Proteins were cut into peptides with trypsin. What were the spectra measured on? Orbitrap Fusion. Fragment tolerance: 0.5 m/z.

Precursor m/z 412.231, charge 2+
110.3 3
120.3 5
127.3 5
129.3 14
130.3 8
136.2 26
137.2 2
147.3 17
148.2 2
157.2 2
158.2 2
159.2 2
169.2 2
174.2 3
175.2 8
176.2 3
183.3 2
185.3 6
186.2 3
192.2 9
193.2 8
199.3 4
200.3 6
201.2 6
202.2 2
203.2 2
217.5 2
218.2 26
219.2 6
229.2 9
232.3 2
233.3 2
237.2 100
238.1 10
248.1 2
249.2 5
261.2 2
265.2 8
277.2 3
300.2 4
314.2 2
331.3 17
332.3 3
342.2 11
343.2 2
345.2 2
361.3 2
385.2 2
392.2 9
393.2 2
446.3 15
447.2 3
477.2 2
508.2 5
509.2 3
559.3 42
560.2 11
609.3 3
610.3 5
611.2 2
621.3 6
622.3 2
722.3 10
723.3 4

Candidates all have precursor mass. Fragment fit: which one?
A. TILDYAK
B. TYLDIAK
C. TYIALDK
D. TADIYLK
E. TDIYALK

B
b and y ions with a match: 6 for A, 8 for B, 6 for C, 3 for D and 6 for E.

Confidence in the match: 99%
Fragment ions: 136.2 (immonium Y); 147.3 (y1+); 201.2 (y2-NH3+); 218.2 (y2+); 237.2 (a2+); 265.2 (b2+); 331.3 (y3+); 446.3 (y4+); 447.2 (y4+ M+1); 559.3 (y5+); 560.2 (y5+ M+1); 722.3 (y6+); 723.3 (y6+ M+1)